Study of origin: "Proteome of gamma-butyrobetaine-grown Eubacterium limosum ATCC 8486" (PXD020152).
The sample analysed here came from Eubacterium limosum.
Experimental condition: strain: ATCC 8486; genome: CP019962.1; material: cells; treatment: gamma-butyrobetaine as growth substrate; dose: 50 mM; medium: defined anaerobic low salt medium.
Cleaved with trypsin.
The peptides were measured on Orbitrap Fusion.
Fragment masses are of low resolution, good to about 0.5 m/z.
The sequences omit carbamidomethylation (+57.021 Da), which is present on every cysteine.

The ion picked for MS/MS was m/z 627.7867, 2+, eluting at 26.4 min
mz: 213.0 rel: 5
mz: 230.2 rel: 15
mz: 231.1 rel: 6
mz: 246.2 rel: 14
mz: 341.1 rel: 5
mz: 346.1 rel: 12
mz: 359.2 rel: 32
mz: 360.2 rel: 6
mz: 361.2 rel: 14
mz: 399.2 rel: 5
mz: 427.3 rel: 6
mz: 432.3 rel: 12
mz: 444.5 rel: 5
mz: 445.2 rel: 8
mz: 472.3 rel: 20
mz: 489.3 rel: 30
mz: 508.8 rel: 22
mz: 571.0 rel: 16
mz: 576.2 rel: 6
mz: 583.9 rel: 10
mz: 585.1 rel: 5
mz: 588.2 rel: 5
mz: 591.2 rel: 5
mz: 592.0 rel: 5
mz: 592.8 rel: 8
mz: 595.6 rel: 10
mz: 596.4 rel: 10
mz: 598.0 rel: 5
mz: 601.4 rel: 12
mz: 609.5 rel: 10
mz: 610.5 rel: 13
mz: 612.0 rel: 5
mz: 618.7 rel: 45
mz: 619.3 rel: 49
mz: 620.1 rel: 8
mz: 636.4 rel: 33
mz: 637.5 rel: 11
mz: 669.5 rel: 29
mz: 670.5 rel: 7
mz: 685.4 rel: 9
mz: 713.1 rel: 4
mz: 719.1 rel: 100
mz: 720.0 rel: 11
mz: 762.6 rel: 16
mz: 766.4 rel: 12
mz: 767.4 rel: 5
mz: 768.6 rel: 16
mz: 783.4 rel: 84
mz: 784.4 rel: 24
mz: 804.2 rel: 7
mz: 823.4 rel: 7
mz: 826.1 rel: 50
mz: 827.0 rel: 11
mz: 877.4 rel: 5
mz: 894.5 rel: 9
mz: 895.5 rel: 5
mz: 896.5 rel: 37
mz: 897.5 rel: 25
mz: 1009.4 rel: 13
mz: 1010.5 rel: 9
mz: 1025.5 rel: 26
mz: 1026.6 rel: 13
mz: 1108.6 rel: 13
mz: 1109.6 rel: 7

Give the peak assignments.
y2 +VK (246.2), y3 +D (361.2), y4 +A (432.3), y5 +G (489.3), y6 +F (636.4), y7 +M[+15.9949] (783.4), y8 +I (896.5), y9 +E (1025.5), y10(2+) +D (571.0), b2 +ND (230.2), b3 +E (359.2), b4 +I (472.3), b7 +M[+15.9949]FG (823.4), b8 +A (894.5), b9 +D (1009.4), b10 +V (1108.6), b2-NH3 (213.0), b3-H2O (341.1), b5-H2O (601.4), b8-NH3 (877.4), a5 (591.2), b6 or y7-NH3 (766.4), prec-H2O(2+) (618.7), b3 isotope (360.2), y6 isotope (637.5), y7 isotope (784.4), b8 isotope (895.5), y8 isotope (897.5), b9 isotope (1010.5), y9 isotope (1026.6), b10 isotope (1109.6)

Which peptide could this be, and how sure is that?
NDEIM[+15.9949]FGADVK, 99%

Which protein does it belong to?
Uncharacterized protein (B2M23_10700, A0AAC9QU55), residues 9 to 19; number of other genes with the same peptide: 1.

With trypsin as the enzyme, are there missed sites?
Count: 0.

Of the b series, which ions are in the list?
b2, b3, b4, b7, b8, b9 and b10.

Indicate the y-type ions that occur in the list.
y2, y3, y4, y5, y6, y7, y8, y9 and y10.